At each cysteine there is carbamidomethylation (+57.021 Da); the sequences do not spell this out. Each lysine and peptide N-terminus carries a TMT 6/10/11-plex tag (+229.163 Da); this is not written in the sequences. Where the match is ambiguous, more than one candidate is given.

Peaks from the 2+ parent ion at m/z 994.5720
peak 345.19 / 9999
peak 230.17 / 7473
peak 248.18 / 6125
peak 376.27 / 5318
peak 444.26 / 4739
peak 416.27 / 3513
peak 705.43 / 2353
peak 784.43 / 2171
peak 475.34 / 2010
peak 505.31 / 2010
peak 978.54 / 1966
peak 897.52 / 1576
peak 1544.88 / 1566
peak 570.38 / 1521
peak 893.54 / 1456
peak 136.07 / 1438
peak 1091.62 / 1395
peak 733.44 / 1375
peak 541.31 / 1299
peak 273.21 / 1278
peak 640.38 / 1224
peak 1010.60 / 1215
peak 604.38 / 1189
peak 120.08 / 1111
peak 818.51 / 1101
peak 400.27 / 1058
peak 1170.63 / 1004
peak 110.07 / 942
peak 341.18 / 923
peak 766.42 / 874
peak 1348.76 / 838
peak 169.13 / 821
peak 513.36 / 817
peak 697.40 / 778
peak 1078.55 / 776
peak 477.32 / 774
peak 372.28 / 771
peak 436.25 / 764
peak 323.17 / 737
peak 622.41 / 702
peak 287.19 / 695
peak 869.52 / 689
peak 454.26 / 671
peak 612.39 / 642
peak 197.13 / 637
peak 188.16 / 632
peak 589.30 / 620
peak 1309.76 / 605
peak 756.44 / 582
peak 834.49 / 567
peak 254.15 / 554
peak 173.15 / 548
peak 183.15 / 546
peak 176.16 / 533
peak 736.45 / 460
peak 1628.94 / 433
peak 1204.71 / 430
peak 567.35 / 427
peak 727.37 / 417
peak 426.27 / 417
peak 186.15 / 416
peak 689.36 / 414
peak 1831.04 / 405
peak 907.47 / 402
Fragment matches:
- 169.13: internal-VP-CO
- 197.13: internal-VP
- 230.17: tag ion
- 254.15: internal-PVG
- 341.18: internal-PVGS
- 345.19: b1+
- 376.27: y1+
- 416.27: a2+
- 444.26: b2+
- 454.26: internal-PVGSI
- 505.31: y2+
- 541.31: b3+
- 567.35: internal-PVGSII
- 604.38: y3+
- 612.39: a4+
- 640.38: b4+
- 697.40: b5+
- 705.43: y4+
- 756.44: a6+
- 766.42: b6-H2O+
- 784.43: b6+
- 818.51: y5+
- 869.52: a7+
- 897.52: b7+
- 978.54: y6+
- 1010.60: b8+
- 1091.62: y7+
- 1170.63: b9+
- 1204.71: y8+
- 1348.76: y10+
- 1544.88: y12+
Candidate peptides:
  DVPVGSIICITVEK: 0.99
PTMs: only the fixed ones; Calculated mass: 1987.1429 Da; Error: -6.8 ppm; Share of listed intensity explained: 65%; Precursor neutral mass: 1987.129 Da

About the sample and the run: Enzyme used for proteolysis: trypsin. MS/MS fragmentation: HCD.